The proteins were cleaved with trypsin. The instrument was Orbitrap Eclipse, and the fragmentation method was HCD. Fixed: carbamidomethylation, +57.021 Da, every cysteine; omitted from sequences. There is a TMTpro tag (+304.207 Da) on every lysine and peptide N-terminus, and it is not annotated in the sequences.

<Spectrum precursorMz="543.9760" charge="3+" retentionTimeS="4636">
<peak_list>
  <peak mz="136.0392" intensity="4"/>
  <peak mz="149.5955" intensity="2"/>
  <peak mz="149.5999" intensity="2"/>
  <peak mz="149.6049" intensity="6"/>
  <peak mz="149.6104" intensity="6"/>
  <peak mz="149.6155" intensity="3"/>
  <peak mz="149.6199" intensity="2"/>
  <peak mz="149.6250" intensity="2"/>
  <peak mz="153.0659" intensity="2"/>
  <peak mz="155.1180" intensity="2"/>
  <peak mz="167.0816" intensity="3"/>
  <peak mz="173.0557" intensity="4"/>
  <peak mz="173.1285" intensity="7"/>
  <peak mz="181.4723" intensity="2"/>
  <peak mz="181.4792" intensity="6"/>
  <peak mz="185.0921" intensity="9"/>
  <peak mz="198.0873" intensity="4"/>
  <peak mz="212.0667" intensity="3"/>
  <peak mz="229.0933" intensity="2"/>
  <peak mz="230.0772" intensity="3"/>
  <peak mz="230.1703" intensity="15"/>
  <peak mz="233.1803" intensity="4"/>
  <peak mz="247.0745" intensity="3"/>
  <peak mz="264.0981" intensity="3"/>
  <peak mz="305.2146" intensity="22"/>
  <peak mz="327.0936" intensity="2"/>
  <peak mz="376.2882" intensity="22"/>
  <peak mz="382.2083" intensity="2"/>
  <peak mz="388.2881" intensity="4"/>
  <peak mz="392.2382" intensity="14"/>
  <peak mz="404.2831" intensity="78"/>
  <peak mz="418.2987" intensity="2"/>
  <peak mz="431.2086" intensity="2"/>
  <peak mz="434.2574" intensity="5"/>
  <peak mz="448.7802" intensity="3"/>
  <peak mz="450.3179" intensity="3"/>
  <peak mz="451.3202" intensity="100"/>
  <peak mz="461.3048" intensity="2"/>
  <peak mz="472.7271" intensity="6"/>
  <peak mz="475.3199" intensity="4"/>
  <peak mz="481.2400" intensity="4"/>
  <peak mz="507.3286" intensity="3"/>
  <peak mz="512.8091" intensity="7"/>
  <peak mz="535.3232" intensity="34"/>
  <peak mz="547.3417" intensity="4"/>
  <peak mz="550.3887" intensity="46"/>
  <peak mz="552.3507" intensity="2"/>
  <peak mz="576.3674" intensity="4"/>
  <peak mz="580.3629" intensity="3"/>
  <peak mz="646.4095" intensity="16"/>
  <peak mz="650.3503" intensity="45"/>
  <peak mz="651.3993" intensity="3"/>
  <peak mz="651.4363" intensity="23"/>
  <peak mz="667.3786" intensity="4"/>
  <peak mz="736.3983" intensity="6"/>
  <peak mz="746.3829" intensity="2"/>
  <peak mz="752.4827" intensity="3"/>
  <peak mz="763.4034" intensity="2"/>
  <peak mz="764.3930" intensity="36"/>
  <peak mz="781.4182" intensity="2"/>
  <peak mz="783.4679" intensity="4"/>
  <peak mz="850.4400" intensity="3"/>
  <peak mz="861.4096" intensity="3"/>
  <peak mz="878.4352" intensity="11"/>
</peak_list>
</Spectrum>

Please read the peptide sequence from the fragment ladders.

At charge 3+, a precursor m/z of 543.9760 gives a neutral mass of 1628.906 Da.

y ladder as read from the C-terminus, with water plus a proton (19.018) as the base:
y1 451.3202: +432.3024 = K(+304.21)
y2 550.3887: +99.0685 = V
y3 651.4363: +101.0476 = T
y4 752.4827: +101.0464 = T
Remaining mass between the last y ion and MH+: 877.43 = a gap, not read here

The b-ion series, read from the N-terminus, with a start of 1.007 (one proton):
b1 404.2831: +403.2758 = V with the terminal +304.21
b2 535.3232: +131.0401 = M
b3 650.3503: +115.0271 = D
b4 764.3930: +114.0427 = N
b5 878.4352: +114.0422 = N

Record: peptide VMDNNTTVK, matched; mass 1628.905 Da, calculated.

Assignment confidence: high
Fragment assignments: 229.09 int NN; 230.08 int DN; 247.07 int MD; 305.21 whole tag; 376.29 a1; 404.28 b1; 451.32 y1; 507.33 a2; 535.32 b2; 550.39 y2; 650.35 b3; 651.44 y3; 736.40 a4; 746.38 b4-18; 752.48 y4; 764.39 b4; 850.44 a5; 861.41 b5-17; 878.44 b5